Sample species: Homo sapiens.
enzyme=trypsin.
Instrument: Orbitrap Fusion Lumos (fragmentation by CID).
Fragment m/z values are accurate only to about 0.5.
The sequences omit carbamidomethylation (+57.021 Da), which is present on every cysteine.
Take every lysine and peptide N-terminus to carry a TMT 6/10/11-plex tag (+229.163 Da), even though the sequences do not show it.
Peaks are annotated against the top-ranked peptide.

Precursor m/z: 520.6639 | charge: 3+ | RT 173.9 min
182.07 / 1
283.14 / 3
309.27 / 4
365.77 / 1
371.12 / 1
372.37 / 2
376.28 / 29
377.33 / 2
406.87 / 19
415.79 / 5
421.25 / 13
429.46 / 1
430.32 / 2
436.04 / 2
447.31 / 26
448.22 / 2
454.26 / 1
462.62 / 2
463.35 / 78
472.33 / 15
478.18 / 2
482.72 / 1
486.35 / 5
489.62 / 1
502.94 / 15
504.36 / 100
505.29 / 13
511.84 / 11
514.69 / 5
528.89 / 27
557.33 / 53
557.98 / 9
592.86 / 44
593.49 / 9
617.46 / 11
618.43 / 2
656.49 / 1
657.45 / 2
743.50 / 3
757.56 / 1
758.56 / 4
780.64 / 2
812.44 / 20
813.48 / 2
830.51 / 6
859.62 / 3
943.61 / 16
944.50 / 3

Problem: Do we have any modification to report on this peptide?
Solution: No, none to report.

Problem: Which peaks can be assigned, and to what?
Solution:
mz,ion
504.36,y3
463.35,b7-H2O 2+
557.33,b9 2+
592.86,b10 2+
376.28,y1
528.89,b8 2+
447.31,y2
812.44,b6-H2O
406.87,b6-H2O 2+
943.61,b7
472.33,b7 2+
505.29,y3 M+1
617.46,y4
830.51,b6
415.79,b6 2+
486.35,y3-H2O
309.27,y4 2+
944.50,b7 M+1
743.50,b5
618.43,y4 M+1
372.37,b5 2+
448.22,y2 M+1
813.48,b6-H2O M+1
377.33,y1 M+1

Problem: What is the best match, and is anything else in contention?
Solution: TAIDLSLLGAK [99%]

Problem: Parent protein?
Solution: [F-actin]-monooxygenase MICAL3 (MICAL3, Q7RTP6), residues 101 to 111.